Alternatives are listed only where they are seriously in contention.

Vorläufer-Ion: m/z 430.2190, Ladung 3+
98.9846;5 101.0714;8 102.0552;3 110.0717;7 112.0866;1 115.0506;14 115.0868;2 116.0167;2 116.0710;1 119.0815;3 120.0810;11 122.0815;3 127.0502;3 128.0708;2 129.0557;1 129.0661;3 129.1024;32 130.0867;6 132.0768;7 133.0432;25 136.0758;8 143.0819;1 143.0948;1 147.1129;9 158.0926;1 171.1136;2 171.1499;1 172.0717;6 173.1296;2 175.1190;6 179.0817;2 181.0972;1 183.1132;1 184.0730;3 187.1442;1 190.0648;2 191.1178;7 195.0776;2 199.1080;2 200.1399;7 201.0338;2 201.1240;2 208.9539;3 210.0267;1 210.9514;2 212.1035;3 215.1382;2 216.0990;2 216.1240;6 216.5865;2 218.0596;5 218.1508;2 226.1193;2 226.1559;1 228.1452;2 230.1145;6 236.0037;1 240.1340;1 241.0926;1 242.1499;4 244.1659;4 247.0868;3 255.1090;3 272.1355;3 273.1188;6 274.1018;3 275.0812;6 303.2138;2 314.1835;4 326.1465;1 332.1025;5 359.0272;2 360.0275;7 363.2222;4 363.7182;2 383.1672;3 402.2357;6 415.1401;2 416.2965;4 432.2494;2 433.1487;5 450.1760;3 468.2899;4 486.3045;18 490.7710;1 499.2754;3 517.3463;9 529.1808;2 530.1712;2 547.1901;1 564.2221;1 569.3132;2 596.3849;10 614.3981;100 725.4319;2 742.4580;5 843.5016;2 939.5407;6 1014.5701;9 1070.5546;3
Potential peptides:
* GGC(+57.02)GNTQPTIRK | 99%
Chemical formula: C51H89N19O18S
Calculated monoisotopic mass: 1287.6354 Da
Precursor error: -0.2 ppm
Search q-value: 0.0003
Protein match: DNA-directed RNA polymerase II subunit RPB1 (RPO21, P04050)
Fragment matches:
m/z 101.0714: immonium Q
m/z 112.0866: immonium R-NH3
m/z 115.0506: b2
m/z 129.1024: y1-H2O
m/z 130.0867: y1-NH3
m/z 133.0432: immonium C(cam)
m/z 147.1129: y1
m/z 171.1136: internal-PT-CO
m/z 172.0717: internal-GN
m/z 181.0972: internal-PT-H2O
m/z 187.1442: internal-TI-CO
m/z 190.0648: internal-GC(+57.02)-CO
m/z 199.1080: internal-PT
m/z 200.1399: y3-NH3²⁺
m/z 212.1035: internal-TQ-H2O
m/z 215.1382: internal-TI
m/z 216.0990: internal-NT
m/z 218.0596: internal-GC(+57.02)
m/z 226.1193: internal-QP
m/z 230.1145: internal-TQ
m/z 247.0868: a3
m/z 255.1090: internal-GNT-H2O
m/z 273.1188: internal-GNT
m/z 275.0812: b3
m/z 303.2138: y2
m/z 332.1025: b4
m/z 363.2222: y6-NH3²⁺
m/z 416.2965: y3
m/z 433.1487: internal-C(+57.02)GNT
m/z 468.2899: internal-PTIR
m/z 499.2754: y9-NH3²⁺
m/z 517.3463: y4
m/z 529.1808: b6-H2O
m/z 530.1712: b6-NH3
m/z 547.1901: b6
m/z 596.3849: y5-H2O
m/z 614.3981: y5
m/z 725.4319: y6-NH3
m/z 742.4580: y6
m/z 843.5016: y7
m/z 939.5407: y8-H2O
m/z 1014.5701: y9

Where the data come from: The study's record names Chlamydomonas reinhardtii and Saccharomyces cerevisiae. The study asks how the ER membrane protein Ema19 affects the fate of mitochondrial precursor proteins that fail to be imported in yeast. Sample details: material: cell lysate; medium: full medium with 2% glucose; extract: GFP-Trap co-immunoprecipitation, on-bead tryptic digest. Proteolysis was carried out with trypsin. Run on Q Exactive HF. Fragments with a clear isotope pattern were recalculated as singly charged ions.